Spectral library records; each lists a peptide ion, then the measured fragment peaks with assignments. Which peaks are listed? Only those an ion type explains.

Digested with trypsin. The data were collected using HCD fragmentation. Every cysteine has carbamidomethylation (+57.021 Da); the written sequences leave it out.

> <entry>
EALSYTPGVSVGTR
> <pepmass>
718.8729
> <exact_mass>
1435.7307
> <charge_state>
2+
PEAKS
(155.081 5) "int. PG";
(173.092 10) "a2";
(173.128 2) "int. LS-CO";
(175.119 6) "y1";
(183.076 5) "b2-H2O";
(201.087 23) "b2";
(201.123 2) "int. LS";
(223.107 2) "int. SY-CO";
(251.101 3) "int. SY";
(254.149 2) "int. PGV";
(265.117 5) "int. YT";
(296.160 3) "b3-H2O";
(314.169 4) "b3";
(333.189 2) "y3";
(334.139 3) "int. SYT-H2O";
(352.149 2) "int. SYT";
(383.191 9) "b4-H2O";
(386.720 7) "y8^2";
(432.260 2) "y4";
(519.291 11) "y5";
(546.256 2) "b5-H2O";
(647.303 3) "b6-H2O";
(675.383 6) "y7";
(755.409 2) "y8-NH3";
(772.430 100) "y8";
(873.475 39) "y9";
(1036.539 19) "y10";
(1105.564 3) "y11-H2O";
(1123.573 31) "y11";
(1236.646 4) "y12"
Estimated confidence: secure, 99%

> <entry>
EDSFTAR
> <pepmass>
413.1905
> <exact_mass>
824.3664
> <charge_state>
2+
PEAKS
(145.097 2) "int. TA-CO";
(158.092 8) "y1-NH3";
(173.092 3) "int. TA";
(175.119 40) "y1";
(203.066 1) "int. DS";
(207.112 22) "int. SF-CO";
(217.081 7) "a2";
(227.065 16) "b2-H2O";
(229.129 8) "y2-NH3";
(235.107 4) "int. SF";
(238.633 3) "y4-H2O^2";
(245.074 3) "b2";
(246.156 34) "y2";
(249.124 2) "int. FT";
(282.150 4) "y5-H2O^2";
(314.096 4) "b3-H2O";
(329.193 3) "y3-H2O";
(330.177 6) "y3-NH3";
(347.203 100) "y3";
(476.263 3) "y4-H2O";
(494.271 32) "y4";
(563.291 3) "y5-H2O";
(581.303 52) "y5";
(696.326 15) "y6"
Estimated confidence: secure, 99%

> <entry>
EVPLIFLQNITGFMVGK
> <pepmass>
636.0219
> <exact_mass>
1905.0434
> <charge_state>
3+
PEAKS
(147.113 9) "y1";
(183.149 29) "int. PL-CO";
(201.123 61) "a2";
(204.134 28) "y2";
(211.108 9) "b2-H2O";
(211.144 48) "int. PL";
(229.118 12) "b2";
(233.165 11) "int. IF-CO";
(242.149 4) "int. LQ";
(243.109 8) "int. QN";
(261.160 11) "int. IF";
(303.203 27) "y3";
(306.145 20) "int. TGF";
(308.161 11) "b3-H2O";
(324.228 34) "int. PLI";
(336.139 10) "int. GFM";
(356.193 4) "int. LQN";
(421.247 4) "b4-H2O";
(434.244 18) "y4";
(437.187 13) "int. TGFM";
(439.258 3) "b4";
(471.297 34) "int. PLIF";
(534.330 5) "b5-H2O";
(539.279 3) "y10-NH3^2";
(552.343 3) "b5";
(581.312 8) "y5";
(584.381 15) "int. PLIFL";
(638.331 35) "y6";
(699.415 10) "b6";
(712.438 14) "int. PLIFLQ";
(739.379 100) "y7";
(852.467 13) "y8";
(966.515 20) "y9";
(1077.550 9) "y10-NH3"
Estimated confidence: secure, 99%

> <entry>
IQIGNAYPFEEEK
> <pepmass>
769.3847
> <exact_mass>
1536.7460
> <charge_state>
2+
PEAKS
(143.117 2) "int. IG-CO";
(147.112 5) "y1";
(171.112 5) "int. IG";
(214.155 5) "a2";
(217.134 6) "int. PF-CO";
(225.123 18) "b2-NH3";
(242.150 73) "b2";
(243.110 4) "int. GNA";
(245.128 6) "int. PF";
(258.146 3) "y2-H2O";
(276.154 3) "y2";
(277.118 4) "int. FE";
(387.187 4) "y3-H2O";
(405.194 3) "y3";
(503.214 16) "int. PFEE";
(534.245 4) "y4";
(632.259 7) "int. PFEEE";
(760.359 5) "y6-H2O";
(778.362 100) "y6";
(941.431 26) "y7";
(1012.468 4) "y8";
(1126.501 6) "y9";
(1183.532 38) "y10";
(1296.615 36) "y11"
Estimated confidence: probable, 90%

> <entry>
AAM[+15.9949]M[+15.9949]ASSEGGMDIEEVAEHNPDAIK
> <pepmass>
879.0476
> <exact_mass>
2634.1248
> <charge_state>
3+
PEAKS
(143.081 17) "b2";
(147.112 39) "y1";
(212.102 17) "int. NP";
(290.118 85) "b3";
(331.236 24) "y3";
(437.151 34) "b4";
(543.315 91) "y5";
(611.807 24) "y11^2";
(794.414 35) "y7";
(923.449 28) "y8";
(994.496 100) "y9";
(1064.483 85) "y20^2";
(1093.572 36) "y10"
Estimated confidence: secure, 98%